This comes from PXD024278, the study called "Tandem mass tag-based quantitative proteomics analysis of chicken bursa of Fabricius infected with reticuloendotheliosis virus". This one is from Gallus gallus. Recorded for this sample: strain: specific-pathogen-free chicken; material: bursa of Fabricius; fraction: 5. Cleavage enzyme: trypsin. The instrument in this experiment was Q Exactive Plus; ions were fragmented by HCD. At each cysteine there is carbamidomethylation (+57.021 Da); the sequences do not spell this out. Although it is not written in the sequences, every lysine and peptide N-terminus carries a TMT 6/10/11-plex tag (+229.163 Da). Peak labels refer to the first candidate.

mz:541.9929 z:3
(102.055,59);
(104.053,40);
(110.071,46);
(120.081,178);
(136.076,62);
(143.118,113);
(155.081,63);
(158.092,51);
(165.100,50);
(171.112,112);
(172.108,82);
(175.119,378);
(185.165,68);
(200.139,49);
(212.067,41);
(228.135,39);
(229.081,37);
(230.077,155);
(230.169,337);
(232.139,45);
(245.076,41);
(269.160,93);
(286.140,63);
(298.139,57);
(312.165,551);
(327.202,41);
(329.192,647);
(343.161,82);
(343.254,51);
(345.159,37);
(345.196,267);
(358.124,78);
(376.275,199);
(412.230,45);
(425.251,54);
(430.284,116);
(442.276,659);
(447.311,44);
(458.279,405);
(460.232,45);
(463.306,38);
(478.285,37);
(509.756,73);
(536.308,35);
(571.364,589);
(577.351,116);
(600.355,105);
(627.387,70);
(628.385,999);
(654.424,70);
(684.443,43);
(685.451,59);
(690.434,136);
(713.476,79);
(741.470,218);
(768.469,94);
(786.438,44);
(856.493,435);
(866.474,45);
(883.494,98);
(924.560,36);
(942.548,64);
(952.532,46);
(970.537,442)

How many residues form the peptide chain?
Residues: 13.

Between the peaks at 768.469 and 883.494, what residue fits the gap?
The gap is 115.025, which matches aspartate (D), residue mass 115.027.

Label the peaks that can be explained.
175.119: y1 +R
232.139: y2 +G
329.192: y3 +P
165.100: y3^2
442.276: y4 +I
654.424: y6 +LV
768.469: y7 +N
883.494: y8 +D
345.196: b1 +D
458.279: b2 +L
571.364: b3 +I
628.385: b4 +G
741.470: b5 +I
856.493: b6 +D
970.537: b7 +N
158.092: y1-NH3
312.165: y3-NH3
425.251: y4-NH3
866.474: y8-NH3
952.532: b7-H2O
430.284: a2
713.476: a5
942.548: a7
143.118: internal IG-CO
155.081: internal PG
171.112: internal IG
200.139: internal NL-CO
228.135: internal NL
230.077: internal DN
286.140: internal GID
327.202: internal NLV
343.161: internal IDN
230.169: cleaved tag

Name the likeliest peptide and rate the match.
  DLIGIDNLVIPGR | 0.99